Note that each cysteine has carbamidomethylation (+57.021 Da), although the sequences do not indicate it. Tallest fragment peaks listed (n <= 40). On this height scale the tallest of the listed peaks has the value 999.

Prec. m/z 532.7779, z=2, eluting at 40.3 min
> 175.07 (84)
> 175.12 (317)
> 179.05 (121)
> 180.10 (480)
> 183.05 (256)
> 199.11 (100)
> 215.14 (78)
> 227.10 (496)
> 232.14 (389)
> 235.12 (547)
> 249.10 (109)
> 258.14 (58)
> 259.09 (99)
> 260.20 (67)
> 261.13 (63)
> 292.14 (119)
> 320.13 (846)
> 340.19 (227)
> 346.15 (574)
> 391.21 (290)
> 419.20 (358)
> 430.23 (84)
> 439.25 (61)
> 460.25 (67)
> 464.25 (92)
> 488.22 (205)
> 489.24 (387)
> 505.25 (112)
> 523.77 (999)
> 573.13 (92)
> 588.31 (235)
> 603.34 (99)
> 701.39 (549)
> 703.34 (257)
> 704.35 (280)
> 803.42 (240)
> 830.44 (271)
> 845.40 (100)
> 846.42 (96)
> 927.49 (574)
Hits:
1. HPELVAGEGR	0.99
Modified residues: none
Chemical formula: C45H73N15O15
Mass error: +0.2 ppm
Matched intensity: 56%
Bond coverage: 7 of 9
Protein: L-asparaginase, thermolabile family (SPO3349, Q5LN63)
Measured neutral mass: 1063.541 Da
Order taken from the database: A6-E8
Fragment annotation:
523.77 → precursor-H2O++
346.15 → b3-H2O
927.49 → y9
701.39 → y7
235.12 → b2
227.10 → int PE
232.14 → y2
489.24 → y5
175.12 → y1
830.44 → y8
588.31 → y6
340.19 → int PEL
199.11 → int PE-CO
464.25 → y9++
439.25 → int PELV

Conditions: The study's record names Alteromonas macleodii and Ruegeria pomeroyi DSS-3. Conditions of this sample: strain: DSS-3; material: cells; medium: acetate. Peptides were generated by digestion with trypsin. Spectrometer: Orbitrap Fusion.